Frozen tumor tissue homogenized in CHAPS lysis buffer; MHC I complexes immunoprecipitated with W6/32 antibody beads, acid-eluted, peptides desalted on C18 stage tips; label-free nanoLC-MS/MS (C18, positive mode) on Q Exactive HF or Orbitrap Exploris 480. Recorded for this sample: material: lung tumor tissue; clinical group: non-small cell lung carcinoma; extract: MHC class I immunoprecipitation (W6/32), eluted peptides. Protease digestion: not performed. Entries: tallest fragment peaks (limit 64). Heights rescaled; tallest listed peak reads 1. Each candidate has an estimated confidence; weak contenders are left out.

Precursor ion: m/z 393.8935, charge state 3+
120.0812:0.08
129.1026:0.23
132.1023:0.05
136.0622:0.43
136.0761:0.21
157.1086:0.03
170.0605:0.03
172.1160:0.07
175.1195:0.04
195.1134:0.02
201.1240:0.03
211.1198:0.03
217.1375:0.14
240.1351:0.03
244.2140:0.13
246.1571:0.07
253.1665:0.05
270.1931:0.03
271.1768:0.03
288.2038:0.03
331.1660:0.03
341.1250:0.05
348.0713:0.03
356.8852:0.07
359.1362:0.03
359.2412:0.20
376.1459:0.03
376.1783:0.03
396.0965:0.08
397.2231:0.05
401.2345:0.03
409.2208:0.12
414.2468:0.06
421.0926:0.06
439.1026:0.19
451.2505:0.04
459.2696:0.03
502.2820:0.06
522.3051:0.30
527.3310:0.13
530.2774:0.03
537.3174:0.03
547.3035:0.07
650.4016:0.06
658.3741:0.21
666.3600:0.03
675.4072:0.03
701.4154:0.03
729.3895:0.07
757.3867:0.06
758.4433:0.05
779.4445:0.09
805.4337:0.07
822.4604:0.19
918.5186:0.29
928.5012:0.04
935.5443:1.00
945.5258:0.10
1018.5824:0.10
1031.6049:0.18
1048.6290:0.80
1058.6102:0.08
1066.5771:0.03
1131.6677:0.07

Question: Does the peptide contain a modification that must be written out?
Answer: No.

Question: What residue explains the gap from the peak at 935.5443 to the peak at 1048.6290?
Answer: With a residue mass of 113.0841, leucine or isoleucine (L/I) matches the gap of 113.0847.

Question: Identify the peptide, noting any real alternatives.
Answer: {"MIREKYARL": "99%"}

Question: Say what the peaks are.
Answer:
mz,ion
132.1023,y1
136.0761,immonium Y
217.1375,a2
270.1931,y2-H2O
271.1768,y2-NH3
288.2038,y2
359.2412,y3
401.2345,b3
414.2468,internal REK
459.2696,y7-H2O^2+
502.2820,a4
522.3051,y4
527.3310,internal IREK
530.2774,b4
650.4016,y5
658.3741,b5
779.4445,y6
918.5186,y7-NH3
935.5443,y7
1031.6049,y8-NH3
1048.6290,y8